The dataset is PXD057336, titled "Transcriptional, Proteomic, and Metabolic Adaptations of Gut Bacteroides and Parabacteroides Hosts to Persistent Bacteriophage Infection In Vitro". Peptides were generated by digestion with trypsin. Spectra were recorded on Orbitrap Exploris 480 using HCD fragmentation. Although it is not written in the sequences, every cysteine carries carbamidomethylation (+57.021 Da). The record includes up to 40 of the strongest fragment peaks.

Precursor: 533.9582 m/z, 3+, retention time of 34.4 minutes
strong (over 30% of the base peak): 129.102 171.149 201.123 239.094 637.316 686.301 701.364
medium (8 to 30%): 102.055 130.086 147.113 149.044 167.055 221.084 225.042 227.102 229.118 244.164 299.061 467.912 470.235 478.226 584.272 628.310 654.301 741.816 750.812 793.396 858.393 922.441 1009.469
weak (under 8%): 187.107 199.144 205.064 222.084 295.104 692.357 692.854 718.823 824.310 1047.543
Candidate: VVKPETAEN[Deamidated]KEAGVK [moderate]
Observed mass: 1598.853 Da
Peak assignments: 147.113 [y1+], 637.316 [y12++], 701.364 [y13++], 467.912 [y13+++], 199.144 [b2+], 129.102 [y1-H2O+], 130.086 [y1-NH3+], 628.310 [y12-H2O++], 692.357 [y13-H2O++], 692.854 [y13-NH3++], 171.149 [a2+], 102.055 [immonium E]